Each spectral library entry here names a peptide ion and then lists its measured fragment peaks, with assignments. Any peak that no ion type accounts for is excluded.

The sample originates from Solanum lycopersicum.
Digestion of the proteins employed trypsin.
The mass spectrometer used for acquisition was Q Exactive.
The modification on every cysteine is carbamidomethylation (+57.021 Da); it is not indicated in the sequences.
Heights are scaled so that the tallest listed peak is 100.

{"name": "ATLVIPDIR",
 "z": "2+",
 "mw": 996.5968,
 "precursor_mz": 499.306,
 "mz_array": [145.097,155.081,173.092,175.119,185.165,187.144,213.160,215.140,229.119,250.645,268.166,271.176,286.177,288.203,357.250,385.246,403.230,483.257,613.367,712.437,825.520],
 "intensity_array": [9,8,10,14,17,10,13,4,2,2,38,3,13,100,3,7,3,8,31,37,18],
 "ann": ["a2","b2-H2O","b2","y1","LV-CO internal","TL-CO internal","LV internal","TL internal","DI internal","y4^2+","b3-H2O","y2-NH3","b3","y2","a4","b4","y3","y4-NH3","y5","y6","y7"]}
Est. probability: 99%

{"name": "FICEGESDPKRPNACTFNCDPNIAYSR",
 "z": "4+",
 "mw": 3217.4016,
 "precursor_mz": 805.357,
 "mz_array": [120.081,133.043,136.076,175.119,212.104,233.165,245.124,261.160,262.086,262.151,276.065,290.081,347.101,410.720,421.191,425.217,476.143,496.252,609.339,723.380,803.407,820.431,935.459,938.354,1095.493,1141.030,1141.541,1192.498,1200.004,1209.537],
 "intensity_array": [54,16,3,8,17,60,2,13,7,4,3,10,4,17,8,15,4,43,18,18,8,100,8,3,5,4,7,3,10,4],
 "ann": ["immonium F","immonium C(cam)","immonium Y","y1","PN internal","a2","y2-NH3","b2","CT internal","y2","CD internal","CE internal","CEG internal","y7^2+","b3","y3","CEGE internal","y4","y5","y6","y7-NH3","y7","y8","b8","y9","y19^2+","y19^2+ iso1","y10-NH3","b20^2+","y10"]}
Est. probability: 99%